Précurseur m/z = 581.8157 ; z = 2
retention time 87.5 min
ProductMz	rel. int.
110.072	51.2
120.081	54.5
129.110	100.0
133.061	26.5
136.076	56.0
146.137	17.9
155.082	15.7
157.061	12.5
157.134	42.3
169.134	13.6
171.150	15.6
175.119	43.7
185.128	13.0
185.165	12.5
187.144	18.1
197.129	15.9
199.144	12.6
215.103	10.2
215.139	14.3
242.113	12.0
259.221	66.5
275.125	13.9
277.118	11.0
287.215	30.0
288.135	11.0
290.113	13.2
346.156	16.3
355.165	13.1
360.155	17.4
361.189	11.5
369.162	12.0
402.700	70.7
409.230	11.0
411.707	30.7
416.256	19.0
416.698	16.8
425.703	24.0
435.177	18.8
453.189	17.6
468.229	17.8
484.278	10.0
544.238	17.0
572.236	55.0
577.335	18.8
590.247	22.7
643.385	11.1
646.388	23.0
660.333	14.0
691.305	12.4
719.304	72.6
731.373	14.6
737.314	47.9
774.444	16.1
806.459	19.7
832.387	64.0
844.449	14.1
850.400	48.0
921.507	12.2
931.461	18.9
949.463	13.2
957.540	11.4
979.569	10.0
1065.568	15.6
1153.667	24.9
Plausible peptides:
  PGSFQGLTSLR - 85%
Modified residues: none
Theoretical neutral mass: 1161.6142 Da
Mass error: +2.3 ppm
Explained intensity: 12%
Cleavages seen: 6 of 10
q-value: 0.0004
Source protein: Leucine-rich repeat-containing protein 4B (LRRC4B, Q9NT99)
Position in protein: 246-256
Ion assignments:
- immonium F, 120.081
- b2, 155.082
- y1, 175.119
- b3, 242.113
- y6, 646.388
- y7, 774.444
- y8, 921.507
- y10, 1065.568

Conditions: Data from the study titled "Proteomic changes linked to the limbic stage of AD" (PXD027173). This one is from Homo sapiens. Recorded for this sample: material: brain tissue, entorhinal cortex; clinical group: Alzheimer's disease (Braak stage III-IV); extract: NAS-d3 chemical acetylation, unenriched peptides (global proteome and acetylome). Protease used: trypsin. Setup: Q Exactive HF, HCD.